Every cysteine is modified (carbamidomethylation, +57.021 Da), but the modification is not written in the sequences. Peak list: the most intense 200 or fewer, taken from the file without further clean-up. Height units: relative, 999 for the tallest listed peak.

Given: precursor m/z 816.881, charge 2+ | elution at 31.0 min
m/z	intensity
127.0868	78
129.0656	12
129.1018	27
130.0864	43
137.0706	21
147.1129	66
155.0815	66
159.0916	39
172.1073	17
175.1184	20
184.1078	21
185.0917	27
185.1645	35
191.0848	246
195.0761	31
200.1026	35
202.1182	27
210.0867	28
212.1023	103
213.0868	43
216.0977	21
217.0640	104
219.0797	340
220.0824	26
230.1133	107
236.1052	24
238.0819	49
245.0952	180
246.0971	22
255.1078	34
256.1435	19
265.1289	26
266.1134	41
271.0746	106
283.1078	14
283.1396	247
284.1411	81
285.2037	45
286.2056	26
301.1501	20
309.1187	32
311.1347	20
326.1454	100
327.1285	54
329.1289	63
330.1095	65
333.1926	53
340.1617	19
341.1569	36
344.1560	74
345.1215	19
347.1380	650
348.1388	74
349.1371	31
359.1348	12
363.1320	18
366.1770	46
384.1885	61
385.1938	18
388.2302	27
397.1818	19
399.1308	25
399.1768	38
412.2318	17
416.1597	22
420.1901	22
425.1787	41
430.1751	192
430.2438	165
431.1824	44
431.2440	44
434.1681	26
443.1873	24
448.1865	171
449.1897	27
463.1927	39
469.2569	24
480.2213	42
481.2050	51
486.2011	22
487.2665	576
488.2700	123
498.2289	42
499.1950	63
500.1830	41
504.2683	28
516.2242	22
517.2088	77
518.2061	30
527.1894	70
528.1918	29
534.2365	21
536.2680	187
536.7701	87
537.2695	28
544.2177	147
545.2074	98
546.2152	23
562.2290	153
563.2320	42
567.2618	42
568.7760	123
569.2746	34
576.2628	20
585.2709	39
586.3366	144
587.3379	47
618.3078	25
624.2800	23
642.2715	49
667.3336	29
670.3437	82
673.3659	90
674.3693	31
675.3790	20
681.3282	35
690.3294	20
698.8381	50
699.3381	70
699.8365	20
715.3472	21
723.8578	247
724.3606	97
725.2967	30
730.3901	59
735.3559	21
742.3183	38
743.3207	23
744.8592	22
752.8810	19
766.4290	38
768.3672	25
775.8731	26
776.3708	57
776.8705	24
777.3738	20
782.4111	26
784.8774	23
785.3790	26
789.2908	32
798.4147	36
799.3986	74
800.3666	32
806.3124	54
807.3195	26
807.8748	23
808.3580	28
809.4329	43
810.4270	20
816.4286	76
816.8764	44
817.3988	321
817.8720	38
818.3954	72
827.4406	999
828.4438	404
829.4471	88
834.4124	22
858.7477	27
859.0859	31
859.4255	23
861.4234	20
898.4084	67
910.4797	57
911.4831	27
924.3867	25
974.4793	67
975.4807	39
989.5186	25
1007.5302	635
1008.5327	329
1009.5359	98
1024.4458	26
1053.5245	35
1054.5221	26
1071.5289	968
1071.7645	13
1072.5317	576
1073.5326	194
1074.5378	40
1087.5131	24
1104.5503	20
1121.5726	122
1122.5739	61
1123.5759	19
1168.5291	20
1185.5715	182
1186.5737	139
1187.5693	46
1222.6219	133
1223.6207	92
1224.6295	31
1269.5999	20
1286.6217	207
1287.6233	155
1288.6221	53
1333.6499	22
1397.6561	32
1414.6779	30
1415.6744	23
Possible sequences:
1. M(+15.99)AQTNPM(+15.99)PGSVGPWK [high, 99%]
Modifications: oxidation on M1 and oxidation on M7; Chemical formula: C70H109N19O22S2; Calculated monoisotopic mass: 1631.7436 Da; Bond coverage: 13 of 14; Observed mass: 1631.747 Da
Explained peaks: {"147.1129": "y1", "333.1926": "y2", "430.2438": "y3", "487.2665": "y4", "586.3366": "y5", "673.3659": "y6", "730.3901": "y7", "827.4406": "y8", "974.4793": "y9", "1071.5289": "y10", "536.2680": "y10 2+", "1185.5715": "y11", "1286.6217": "y12", "1414.6779": "y13", "219.0797": "b2", "347.1380": "b3", "448.1865": "b4", "562.2290": "b5", "806.3124": "b7", "129.1018": "y1-H2O", "130.0864": "y1-NH3", "412.2318": "y3-H2O", "469.2569": "y4-H2O", "809.4329": "y8-H2O", "910.4797": "y9-CH4SO", "1007.5302": "y10-CH4SO", "1053.5245": "y10-H2O", "504.2683": "y10-CH4SO 2+", "1121.5726": "y11-CH4SO", "1222.6219": "y12-CH4SO", "1269.5999": "y12-NH3", "1397.6561": "y13-NH3", "698.8381": "y13-H2O 2+", "155.0815": "b2-CH4SO", "283.1396": "b3-CH4SO", "329.1289": "b3-H2O", "330.1095": "b3-NH3", "384.1885": "b4-CH4SO", "430.1751": "b4-H2O", "498.2289": "b5-CH4SO", "544.2177": "b5-H2O", "545.2074": "b5-NH3", "742.3183": "b7-CH4SO", "789.2908": "b7-NH3", "191.0848": "a2", "420.1901": "a4", "534.2365": "a5", "784.8774": "precursor-CH4SO 2+", "807.8748": "precursor-H2O 2+", "808.3580": "precursor-NH3 2+", "816.8764": "precursor 2+", "172.1073": "int(AQ-CO)", "184.1078": "int(NP-CO)", "200.1026": "int(AQ)", "202.1182": "int(QT-CO)", "212.1023": "int(NP)", "216.0977": "int(TN)", "230.1133": "int(QT)", "245.0952": "int(PM(+15.99))", "256.1435": "int(PW-CO)", "284.1411": "int(PW)", "301.1501": "int(AQT)", "326.1454": "int(QTN-H2O)", "344.1560": "int(QTN)", "486.2011": "int(PM(+15.99)PGS)", "585.2709": "int(PM(+15.99)PGSV)", "159.0916": "W immonium", "220.0824": "b2 isotope", "246.0971": "int(PM(+15.99)) isotope", "348.1388": "b3 isotope", "385.1938": "b4-CH4SO isotope", "431.1824": "b4-H2O isotope", "431.2440": "y3 isotope", "449.1897": "b4 isotope", "488.2700": "y4 isotope", "536.7701": "y10 2+ isotope", "537.2695": "y10 2+ 2nd isotope", "546.2152": "b5-NH3 isotope", "563.2320": "b5 isotope", "587.3379": "y5 isotope", "674.3693": "y6 isotope", "675.3790": "y6 2nd isotope", "699.3381": "y13-H2O 2+ isotope", "699.8365": "y13-H2O 2+ 2nd isotope", "743.3207": "b7-CH4SO isotope", "785.3790": "precursor-CH4SO 2+ isotope", "807.3195": "b7 isotope", "828.4438": "y8 isotope", "829.4471": "y8 2nd isotope", "911.4831": "y9-CH4SO isotope", "975.4807": "y9 isotope", "1008.5327": "y10-CH4SO isotope", "1009.5359": "y10-CH4SO 2nd isotope", "1054.5221": "y10-H2O isotope", "1072.5317": "y10 isotope", "1073.5326": "y10 2nd isotope", "1074.5378": "y10 3rd isotope", "1122.5739": "y11-CH4SO isotope", "1123.5759": "y11-CH4SO 2nd isotope", "1186.5737": "y11 isotope", "1187.5693": "y11 2nd isotope", "1223.6207": "y12-CH4SO isotope", "1224.6295": "y12-CH4SO 2nd isotope", "1287.6233": "y12 isotope", "1288.6221": "y12 2nd isotope", "1415.6744": "y13 isotope"}

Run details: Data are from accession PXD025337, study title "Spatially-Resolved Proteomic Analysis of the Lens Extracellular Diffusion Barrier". Derived from Bos taurus. Sample details: material: lens cortex (laser capture microdissected). Enzymatic digestion was performed using trypsin. Instrument: Q Exactive Plus; fragmentation: HCD.